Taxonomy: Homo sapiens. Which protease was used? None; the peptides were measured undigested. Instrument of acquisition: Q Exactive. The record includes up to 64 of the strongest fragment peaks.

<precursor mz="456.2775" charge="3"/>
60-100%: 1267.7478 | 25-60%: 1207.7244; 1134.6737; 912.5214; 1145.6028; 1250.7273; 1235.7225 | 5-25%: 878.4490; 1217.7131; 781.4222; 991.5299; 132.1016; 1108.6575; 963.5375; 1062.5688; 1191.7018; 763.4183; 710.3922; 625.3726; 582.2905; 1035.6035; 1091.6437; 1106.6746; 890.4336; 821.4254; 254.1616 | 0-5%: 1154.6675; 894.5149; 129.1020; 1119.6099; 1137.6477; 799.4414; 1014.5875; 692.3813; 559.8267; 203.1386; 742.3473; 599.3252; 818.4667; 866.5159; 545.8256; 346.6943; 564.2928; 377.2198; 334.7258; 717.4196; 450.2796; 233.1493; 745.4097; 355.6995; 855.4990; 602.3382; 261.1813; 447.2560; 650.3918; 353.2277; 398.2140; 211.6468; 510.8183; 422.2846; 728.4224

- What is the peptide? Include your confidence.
  VPRPVTLRTNTL
Reliability: 99%

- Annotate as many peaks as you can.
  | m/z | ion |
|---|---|
| 1267.75 | y11 |
| 1207.72 | a11 |
| 1134.67 | b10 |
| 1250.73 | y11-NH3 |
| 1235.72 | b11 |
| 1217.71 | b11-H2O |
| 132.10 | y1 |
| 625.37 | y11-H2O^2 |
| 1106.67 | a10 |
| 254.16 | int(PR) |
| 1014.59 | y9 |
| 818.47 | y7 |
| 717.42 | y6 |
| 450.28 | b4 |
| 233.15 | y2 |
| 650.39 | b6 |
| 353.23 | b3 |
| 510.82 | b9^2 |
| 422.28 | a4 |

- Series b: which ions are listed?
  b3, b4, b6, b9, b10 and b11.

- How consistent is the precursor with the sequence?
  With a calculated m/z of 456.2770, the error comes to +1.1 ppm.